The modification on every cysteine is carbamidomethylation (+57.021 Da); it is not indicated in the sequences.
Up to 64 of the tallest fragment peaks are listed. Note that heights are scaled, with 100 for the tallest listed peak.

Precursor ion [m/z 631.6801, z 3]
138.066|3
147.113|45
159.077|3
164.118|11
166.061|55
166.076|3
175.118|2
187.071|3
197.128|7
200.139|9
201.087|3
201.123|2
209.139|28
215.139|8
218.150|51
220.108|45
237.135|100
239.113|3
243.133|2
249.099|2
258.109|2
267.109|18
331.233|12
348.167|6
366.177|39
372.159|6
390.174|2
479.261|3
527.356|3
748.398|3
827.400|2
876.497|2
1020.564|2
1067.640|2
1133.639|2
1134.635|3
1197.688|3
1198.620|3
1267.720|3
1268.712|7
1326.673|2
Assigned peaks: 237.135 b2+ | 218.150 y2+ | 147.113 y1+ | 366.177 b3+ | 209.139 a2+ | 267.109 int(HE) | 331.233 y3+ | 200.139 y2-H2O+ | 215.139 int(EI-CO) | 197.128 int(VP) | 348.167 b3-H2O+ | 187.071 int(EG) | 479.261 b4+ | 201.087 int(AE) | 159.077 int(EG-CO) | 239.113 int(HE-CO) | 527.356 y5+ | 201.123 y2-NH3+ | 243.133 int(EI) | 249.099 int(HE-H2O)
Call: VHEIM[Oxidation]AEEGVRVPVIAK [very high]
Modified residues: oxidation on M5
Monoisotopic mass: 1892.0190 Da
Precursor error: -0.3 ppm
Explained intensity: 68%
Residues the ladder does not order: V1-H2, M5-V12, P13-V14

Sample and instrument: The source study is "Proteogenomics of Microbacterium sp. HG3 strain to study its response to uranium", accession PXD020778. Organism(s): Microbacterium sp. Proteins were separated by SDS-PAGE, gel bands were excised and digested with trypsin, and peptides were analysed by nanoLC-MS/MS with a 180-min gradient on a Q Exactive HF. Sample details: strain: HG3. The proteins had been digested by trypsin. The instrument was Q Exactive HF.